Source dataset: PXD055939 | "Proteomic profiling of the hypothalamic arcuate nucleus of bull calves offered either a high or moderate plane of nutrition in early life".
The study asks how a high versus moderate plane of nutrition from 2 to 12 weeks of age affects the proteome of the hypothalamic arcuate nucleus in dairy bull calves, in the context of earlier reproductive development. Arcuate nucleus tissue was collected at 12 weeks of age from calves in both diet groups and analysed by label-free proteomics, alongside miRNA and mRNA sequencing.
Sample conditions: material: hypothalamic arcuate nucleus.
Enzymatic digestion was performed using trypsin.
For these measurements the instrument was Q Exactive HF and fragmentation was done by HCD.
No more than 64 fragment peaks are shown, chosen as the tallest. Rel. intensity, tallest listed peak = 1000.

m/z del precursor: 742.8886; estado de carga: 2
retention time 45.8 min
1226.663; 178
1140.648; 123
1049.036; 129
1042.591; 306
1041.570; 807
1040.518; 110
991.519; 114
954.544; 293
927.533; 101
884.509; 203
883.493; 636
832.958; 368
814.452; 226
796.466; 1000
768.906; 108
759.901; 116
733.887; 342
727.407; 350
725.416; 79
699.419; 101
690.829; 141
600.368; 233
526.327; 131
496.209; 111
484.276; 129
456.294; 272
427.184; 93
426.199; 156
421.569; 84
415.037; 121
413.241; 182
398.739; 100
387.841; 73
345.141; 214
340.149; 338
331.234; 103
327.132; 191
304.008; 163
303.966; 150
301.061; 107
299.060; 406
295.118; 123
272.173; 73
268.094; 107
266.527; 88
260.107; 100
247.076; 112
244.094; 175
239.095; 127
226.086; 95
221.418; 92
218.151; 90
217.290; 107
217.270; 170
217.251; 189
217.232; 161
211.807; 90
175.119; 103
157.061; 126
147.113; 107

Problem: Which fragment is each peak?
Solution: y1 at 175.119, y4 at 456.294, y7 at 699.419, y8 at 796.466, y8++ at 398.739, y9 at 883.493, y10 at 954.544, y11 at 1041.570, y12 at 1140.648, b2 at 244.094, b3 at 345.141, b2-H2O at 226.086, b3-H2O at 327.132, b4-H2O at 426.199, b4-NH3 at 427.184, precursor-H2O++ at 733.887

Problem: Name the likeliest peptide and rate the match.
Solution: QDTVSASPGSVPLAR (confidence 99%)

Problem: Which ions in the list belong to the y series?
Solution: y1, y4, y7, y8, y9, y10, y11 and y12.

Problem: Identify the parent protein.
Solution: SKI2 subunit of superkiller complex (SKIC2, A0ABI0P467), residues 239 to 253.

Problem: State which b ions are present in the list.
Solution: b2 and b3.

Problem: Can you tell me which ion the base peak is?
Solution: The peak at m/z 796.466 comes from y8, that is, the last 8 residues (PGSVPLAR), charge 1+.